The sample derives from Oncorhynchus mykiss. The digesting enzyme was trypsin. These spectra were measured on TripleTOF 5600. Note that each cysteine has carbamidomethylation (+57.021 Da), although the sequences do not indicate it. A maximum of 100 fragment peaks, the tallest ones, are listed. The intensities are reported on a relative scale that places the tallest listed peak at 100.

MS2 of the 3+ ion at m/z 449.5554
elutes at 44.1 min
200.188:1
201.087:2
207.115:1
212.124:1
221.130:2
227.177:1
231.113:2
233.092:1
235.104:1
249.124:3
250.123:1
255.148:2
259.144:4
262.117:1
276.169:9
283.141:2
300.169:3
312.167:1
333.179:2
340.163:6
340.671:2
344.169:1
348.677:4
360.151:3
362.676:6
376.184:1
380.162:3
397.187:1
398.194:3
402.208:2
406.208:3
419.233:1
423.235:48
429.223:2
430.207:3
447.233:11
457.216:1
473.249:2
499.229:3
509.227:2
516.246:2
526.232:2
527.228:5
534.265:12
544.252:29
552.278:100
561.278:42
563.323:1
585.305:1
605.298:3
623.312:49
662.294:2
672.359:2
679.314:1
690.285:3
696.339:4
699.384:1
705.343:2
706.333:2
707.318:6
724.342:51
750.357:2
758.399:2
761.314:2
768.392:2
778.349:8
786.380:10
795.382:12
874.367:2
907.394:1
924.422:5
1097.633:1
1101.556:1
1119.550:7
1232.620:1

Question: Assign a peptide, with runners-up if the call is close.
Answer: KGNFNYAEFTR - very strong, 99%

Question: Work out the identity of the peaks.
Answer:
201.087 → internal AE
212.124 → y3++
221.130 → internal FT-CO
231.113 → internal FT-H2O
249.124 → internal FT
259.144 → y2-NH3+
262.117 → internal NF
276.169 → y2+
283.141 → b3-NH3+
300.169 → b3+
312.167 → y5++
362.676 → b6++
398.194 → b7++
406.208 → y3-NH3+
423.235 → y3+
429.223 → b4-H2O+
430.207 → b4-NH3+
447.233 → b4+
534.265 → y4-H2O+
544.252 → b5-NH3+
552.278 → y4+
561.278 → b5+
605.298 → y5-H2O+
623.312 → y5+
706.333 → b6-H2O+
707.318 → b6-NH3+
724.342 → b6+
778.349 → b7-NH3+
786.380 → y6+
795.382 → b7+
907.394 → b8-NH3+
924.422 → b8+

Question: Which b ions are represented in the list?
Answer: b3, b4, b5, b6, b7 and b8.